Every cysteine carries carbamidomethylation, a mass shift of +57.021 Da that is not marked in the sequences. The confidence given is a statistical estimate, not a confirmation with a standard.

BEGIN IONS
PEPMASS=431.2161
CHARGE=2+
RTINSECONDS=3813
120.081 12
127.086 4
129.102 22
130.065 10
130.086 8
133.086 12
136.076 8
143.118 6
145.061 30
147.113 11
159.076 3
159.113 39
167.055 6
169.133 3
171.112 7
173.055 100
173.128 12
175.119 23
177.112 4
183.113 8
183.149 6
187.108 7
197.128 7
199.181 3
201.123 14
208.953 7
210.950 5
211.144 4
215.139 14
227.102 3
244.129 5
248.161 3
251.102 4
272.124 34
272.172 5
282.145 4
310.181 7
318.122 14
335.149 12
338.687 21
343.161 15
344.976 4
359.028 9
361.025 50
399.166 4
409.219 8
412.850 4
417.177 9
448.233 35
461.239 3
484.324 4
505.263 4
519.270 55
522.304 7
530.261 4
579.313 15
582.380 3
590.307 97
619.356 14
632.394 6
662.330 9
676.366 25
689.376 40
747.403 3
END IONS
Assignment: (carb)-EVAALCR
Estimated probability: 0.90
Mods: carbamylation on the N-terminus; Elemental formula: C34H60N12O12S; Share of listed intensity explained: 51%; Bonds covered: 6 of 6; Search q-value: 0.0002; Species: Homo sapiens; Stretches of unproven order: none
Fragment ions:
int VA-28: 143.118
a1: 145.061
int VA: 171.112
b1: 173.055
y1: 175.119
a2: 244.129
b2: 272.124
y2-17: 318.122
y2: 335.149
b3: 343.161
y3: 448.233
y4: 519.270
y5: 590.307
y6: 689.376

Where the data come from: Sample species: Homo sapiens. Sample details: strain: LX-2; material: hepatic stellate cells (live-cell labeling); comparison: 10 µM DP-PT probe versus no-probe control. Protease used: trypsin. Acquisition: HCD on Q Exactive.